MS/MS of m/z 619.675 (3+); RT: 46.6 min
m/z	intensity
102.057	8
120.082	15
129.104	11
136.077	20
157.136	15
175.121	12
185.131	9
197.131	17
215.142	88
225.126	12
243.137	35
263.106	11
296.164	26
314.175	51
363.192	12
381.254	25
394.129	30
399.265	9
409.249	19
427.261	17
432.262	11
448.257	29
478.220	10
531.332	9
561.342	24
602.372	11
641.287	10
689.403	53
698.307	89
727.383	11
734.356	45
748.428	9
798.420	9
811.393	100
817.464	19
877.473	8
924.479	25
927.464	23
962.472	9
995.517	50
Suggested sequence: KNNEQLAELQQLSSVR
Estimated confidence: very strong, 99%
Could also be: none
Theoretical neutral mass: 1855.9752 Da
Bond coverage: 8 of 15
Stretches of unproven order: K1-L6, S13-V15
Explained peaks:
102.057	8	immonium E
120.082	15	?
129.104	11	?
136.077	20	?
157.136	15	?
175.121	12	y1+
185.131	9	?
197.131	17	?
215.142	88	?
225.126	12	?
243.137	35	?
263.106	11	?
296.164	26	?
314.175	51	?
363.192	12	?
381.254	25	?
394.129	30	?
399.265	9	?
409.249	19	?
427.261	17	?
432.262	11	?
448.257	29	y4+
478.220	10	?
531.332	9	?
561.342	24	y5+
602.372	11	?
641.287	10	?
689.403	53	y6+
698.307	89	?
727.383	11	b6+
734.356	45	?
748.428	9	?
798.420	9	b7+
811.393	100	?
817.464	19	y7+
877.473	8	?
924.479	25	?
927.464	23	b8+
962.472	9	?
995.517	50	?
Likely co-fragmented peptide: EIAIIGYDSEK (2+, m/z 619.33): b2+ (243.137), b3+ (314.175), y3+ (363.192), b4+ (427.261), y4+ (478.220), y5+ (641.287), y6+ (698.307), y7+ (811.393), y8+ (924.479), y9+ (995.517)

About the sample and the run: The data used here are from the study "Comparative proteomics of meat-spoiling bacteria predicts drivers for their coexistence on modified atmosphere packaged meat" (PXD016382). Proteolysis: trypsin. Acquisition: HCD on Q Exactive HF-X.